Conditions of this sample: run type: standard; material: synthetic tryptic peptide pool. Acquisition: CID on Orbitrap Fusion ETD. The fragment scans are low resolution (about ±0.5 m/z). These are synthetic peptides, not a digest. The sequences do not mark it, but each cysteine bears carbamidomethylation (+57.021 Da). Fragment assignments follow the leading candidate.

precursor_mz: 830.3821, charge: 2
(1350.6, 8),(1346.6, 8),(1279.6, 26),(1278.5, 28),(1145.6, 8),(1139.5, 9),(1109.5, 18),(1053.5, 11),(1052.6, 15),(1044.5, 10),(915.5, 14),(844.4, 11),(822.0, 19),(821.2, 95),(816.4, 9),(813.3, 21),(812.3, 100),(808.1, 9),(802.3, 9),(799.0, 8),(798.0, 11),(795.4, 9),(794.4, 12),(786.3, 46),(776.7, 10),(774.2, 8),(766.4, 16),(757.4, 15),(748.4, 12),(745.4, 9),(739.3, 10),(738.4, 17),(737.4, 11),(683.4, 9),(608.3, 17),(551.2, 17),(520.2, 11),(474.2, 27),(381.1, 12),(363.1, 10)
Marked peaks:
| m/z | ion |
|---|---|
| 551.2 | y5 |
| 608.3 | y6 |
| 844.4 | y8 |
| 915.5 | y9 |
| 1044.5 | y10 |
| 1145.6 | y11 |
| 1346.6 | y14 |
| 738.4 | y15^2+ |
| 774.2 | y16^2+ |
| 745.4 | b8 |
| 816.4 | b9 |
| 1052.6 | b11 |
| 1109.5 | b12 |
| 1350.6 | b15 |
| 757.4 | b16^2+ |
| 821.2 | p-H2O^2+ |
| 1053.5 | b11 iso1 |
Sequence: LAEGGSTEAHVGPGSYQ
Confidence: very strong, 99%
Chemical formula: C70H106N20O27; Theoretical neutral mass: 1658.7536 Da; Mass error: -2.4 ppm; Explained intensity: 40%; Cleavages seen: 11 of 16; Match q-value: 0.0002; Cleavage: one end was not made by the enzyme; Order not shown by the fragments: G4-S6, H10-V11, P13-S15